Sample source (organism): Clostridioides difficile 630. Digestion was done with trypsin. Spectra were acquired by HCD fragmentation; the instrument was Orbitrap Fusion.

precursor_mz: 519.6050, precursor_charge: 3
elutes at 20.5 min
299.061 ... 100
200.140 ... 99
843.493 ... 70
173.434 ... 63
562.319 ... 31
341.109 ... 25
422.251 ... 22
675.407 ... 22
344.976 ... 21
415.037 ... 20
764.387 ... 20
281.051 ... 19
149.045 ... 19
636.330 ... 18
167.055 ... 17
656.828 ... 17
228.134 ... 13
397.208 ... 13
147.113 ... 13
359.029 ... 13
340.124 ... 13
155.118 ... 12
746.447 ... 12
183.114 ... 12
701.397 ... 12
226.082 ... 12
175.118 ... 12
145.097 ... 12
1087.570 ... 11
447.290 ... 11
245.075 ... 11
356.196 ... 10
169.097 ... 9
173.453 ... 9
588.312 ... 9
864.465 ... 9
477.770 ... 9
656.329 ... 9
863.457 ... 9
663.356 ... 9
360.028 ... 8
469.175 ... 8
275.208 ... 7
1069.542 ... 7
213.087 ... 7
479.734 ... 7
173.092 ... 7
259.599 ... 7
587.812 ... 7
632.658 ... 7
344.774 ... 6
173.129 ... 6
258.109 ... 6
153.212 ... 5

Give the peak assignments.
200.14 -> a2, 843.49 -> y8, 562.32 -> y5, 422.25 -> y8^2, 675.41 -> y6, 656.83 -> y12-NH3^2, 228.13 -> b2, 397.21 -> internal PALD, 147.11 -> y1, 746.45 -> y7, 1087.57 -> y10, 447.29 -> y4, 356.20 -> b3, 477.77 -> y9-H2O^2, 656.33 -> y12-H2O^2, 275.21 -> y2, 1069.54 -> y10-H2O

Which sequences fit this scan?
NIQNDEPALDTAKK
Match probability: 0.90

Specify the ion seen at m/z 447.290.
That peak, m/z 447.290, is y4: the last 4 residues (TAKK), charge 1+.

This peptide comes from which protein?
Transcriptional regulator, RpiR family (CD630_22350, Q185B1), residues 86 to 99.

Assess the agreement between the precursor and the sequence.
The m/z calculates to 519.6020, so the error is +5.8 ppm.

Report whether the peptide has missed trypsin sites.
Missed cleavages: 1; C-terminal to K13.